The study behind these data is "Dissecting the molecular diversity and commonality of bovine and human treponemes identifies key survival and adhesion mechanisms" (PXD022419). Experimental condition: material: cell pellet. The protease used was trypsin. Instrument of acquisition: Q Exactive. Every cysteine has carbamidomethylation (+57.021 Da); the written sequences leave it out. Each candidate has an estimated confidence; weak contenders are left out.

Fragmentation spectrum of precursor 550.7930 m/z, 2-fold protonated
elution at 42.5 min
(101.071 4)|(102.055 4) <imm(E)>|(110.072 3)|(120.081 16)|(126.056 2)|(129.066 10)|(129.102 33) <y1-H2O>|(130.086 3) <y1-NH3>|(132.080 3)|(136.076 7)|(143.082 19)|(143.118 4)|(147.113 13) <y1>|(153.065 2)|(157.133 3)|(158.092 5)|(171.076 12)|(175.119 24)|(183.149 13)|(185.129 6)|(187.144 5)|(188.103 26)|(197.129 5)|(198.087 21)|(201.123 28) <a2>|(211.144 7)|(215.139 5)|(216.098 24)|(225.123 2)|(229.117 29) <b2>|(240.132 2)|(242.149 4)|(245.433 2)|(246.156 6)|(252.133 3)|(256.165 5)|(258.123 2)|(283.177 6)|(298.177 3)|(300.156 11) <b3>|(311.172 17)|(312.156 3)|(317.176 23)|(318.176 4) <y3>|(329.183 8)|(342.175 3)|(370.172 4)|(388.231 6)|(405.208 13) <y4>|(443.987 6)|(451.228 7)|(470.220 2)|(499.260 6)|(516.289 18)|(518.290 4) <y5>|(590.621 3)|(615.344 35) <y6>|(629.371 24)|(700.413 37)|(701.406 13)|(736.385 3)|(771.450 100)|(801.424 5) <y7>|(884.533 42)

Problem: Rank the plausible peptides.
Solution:
1. VEAWPISGNK 0.99
Likely also present: NTLAALQAAAR/2 at m/z 550.32, with 175.119 y1 | 216.098 b2 | 246.156 y2 | 329.183 b3 | 388.231 y4 | 516.289 y5 | 629.371 y6 | 771.450 y8 | 884.533 y9